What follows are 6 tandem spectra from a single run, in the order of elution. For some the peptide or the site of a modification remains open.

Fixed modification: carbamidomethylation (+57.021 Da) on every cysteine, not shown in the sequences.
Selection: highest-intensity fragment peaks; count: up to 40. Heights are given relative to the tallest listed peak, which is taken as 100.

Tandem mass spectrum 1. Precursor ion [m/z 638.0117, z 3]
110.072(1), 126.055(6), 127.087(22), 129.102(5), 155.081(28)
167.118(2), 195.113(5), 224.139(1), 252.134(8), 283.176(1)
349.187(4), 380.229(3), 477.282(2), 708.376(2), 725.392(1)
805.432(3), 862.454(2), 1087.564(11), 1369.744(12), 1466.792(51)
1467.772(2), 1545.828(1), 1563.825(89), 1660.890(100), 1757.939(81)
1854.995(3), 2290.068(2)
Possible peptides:
#1 GPPPPPPGKPQGPPPQGGRP - 99%
Marked peaks:
- y17, 1660.89
- y16, 1563.83
- y18, 1757.94
- y15, 1466.79
- b2, 155.08
- a2, 127.09
- y14, 1369.74
- y11, 1087.56
- b3, 252.13
- PP internal, 195.11
- b4, 349.19
- PPGK internal, 380.23
- y19, 1855.00
- y8, 805.43
- PP-CO internal, 167.12
- PPPGK internal, 477.28
- y9, 862.45
- y7, 708.38
- PGK internal, 283.18
- a3, 224.14

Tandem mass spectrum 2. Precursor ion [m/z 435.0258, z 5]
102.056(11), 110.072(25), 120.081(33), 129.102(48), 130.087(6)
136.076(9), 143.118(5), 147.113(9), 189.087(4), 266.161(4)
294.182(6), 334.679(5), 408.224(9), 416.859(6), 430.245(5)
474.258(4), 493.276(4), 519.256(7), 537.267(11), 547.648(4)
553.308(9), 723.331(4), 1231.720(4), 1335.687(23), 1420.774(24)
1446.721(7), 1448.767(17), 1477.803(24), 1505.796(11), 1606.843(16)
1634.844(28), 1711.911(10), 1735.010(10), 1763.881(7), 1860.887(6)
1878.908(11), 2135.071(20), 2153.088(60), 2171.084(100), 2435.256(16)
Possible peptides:
#1 HKSEVAHRFKDLGEENFK - 90%
Marked peaks:
- y1-H2O, 129.10
- imm F, 120.08
- b14, 1634.84
- imm H, 110.07
- a13, 1477.80
- a12, 1420.77
- b11, 1335.69
- b12, 1448.77
- a14, 1606.84
- y4, 537.27
- b13, 1505.80
- imm E, 102.06
- y3, 408.22
- y1, 147.11
- b15, 1763.88
- y4-H2O, 519.26
- y2, 294.18
- y1-NH3, 130.09
- b16-NH3, 1860.89
- y6, 723.33
- b2, 266.16

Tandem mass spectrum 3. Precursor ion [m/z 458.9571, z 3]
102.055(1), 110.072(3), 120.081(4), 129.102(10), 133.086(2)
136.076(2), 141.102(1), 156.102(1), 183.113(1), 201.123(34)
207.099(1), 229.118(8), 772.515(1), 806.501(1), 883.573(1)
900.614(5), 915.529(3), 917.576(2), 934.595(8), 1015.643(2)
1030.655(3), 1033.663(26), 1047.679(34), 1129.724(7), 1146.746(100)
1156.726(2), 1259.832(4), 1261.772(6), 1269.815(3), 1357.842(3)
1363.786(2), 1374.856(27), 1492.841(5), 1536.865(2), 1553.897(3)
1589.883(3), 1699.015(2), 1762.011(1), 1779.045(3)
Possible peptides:
#1 LDFVKIITILVT - 90%
Marked peaks:
- y10, 1146.75
- a2, 201.12
- prec, 1374.86
- b2, 229.12
- y10-NH3, 1129.72
- y11, 1261.77
- y8, 900.61
- imm F, 120.08
- b10, 1156.73
- y1-H2O, 102.06
- y7, 772.52
- y8-NH3, 883.57

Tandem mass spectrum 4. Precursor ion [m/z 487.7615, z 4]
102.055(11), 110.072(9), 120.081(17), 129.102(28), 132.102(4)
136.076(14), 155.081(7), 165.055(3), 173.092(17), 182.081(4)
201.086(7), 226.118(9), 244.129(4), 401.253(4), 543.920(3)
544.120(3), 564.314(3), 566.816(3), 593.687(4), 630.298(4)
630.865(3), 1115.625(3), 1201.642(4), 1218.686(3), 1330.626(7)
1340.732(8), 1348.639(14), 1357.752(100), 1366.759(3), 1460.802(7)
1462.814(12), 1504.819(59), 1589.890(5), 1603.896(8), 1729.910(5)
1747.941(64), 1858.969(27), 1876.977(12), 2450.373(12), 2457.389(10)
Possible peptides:
#1 AEGSVFPKVRITASRDSQ - 90%
Marked peaks:
- y12, 1357.75
- y16, 1747.94
- y13, 1504.82
- y17-H2O, 1858.97
- a2, 173.09
- imm F, 120.08
- y17, 1876.98
- imm E, 102.06
- GSV-H2O internal, 226.12
- y12-NH3, 1340.73
- y14, 1603.90
- b2, 201.09
- y16-H2O, 1729.91
- GSV internal, 244.13
- y10^2, 566.82
- y15^3, 564.31
- y11^2, 630.87

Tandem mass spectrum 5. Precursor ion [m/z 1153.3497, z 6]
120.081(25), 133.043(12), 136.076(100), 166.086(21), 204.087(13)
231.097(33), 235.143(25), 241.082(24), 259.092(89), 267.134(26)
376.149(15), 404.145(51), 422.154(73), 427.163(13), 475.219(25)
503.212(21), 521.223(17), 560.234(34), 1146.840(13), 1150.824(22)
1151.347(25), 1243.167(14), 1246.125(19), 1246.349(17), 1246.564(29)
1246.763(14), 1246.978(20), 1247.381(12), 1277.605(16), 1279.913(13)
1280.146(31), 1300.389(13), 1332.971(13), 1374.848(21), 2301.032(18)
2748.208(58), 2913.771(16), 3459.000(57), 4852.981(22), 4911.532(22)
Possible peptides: no reliable match

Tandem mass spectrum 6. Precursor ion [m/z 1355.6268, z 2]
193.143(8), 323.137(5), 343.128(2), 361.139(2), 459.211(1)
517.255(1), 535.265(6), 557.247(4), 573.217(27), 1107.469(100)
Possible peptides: not identified

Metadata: The sample was taken from Homo sapiens. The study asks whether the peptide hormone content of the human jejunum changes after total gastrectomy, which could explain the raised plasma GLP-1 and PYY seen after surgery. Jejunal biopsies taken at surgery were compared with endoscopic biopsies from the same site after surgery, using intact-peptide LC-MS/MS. Sample details: material: jejunum biopsy tissue; extract: peptides, guanidine HCl homogenate, acetonitrile precipitation, HLB solid phase extraction, reduced and alkylated. Take into account that no protease digestion was applied to these peptides. Mass spectrometer used: Q Exactive.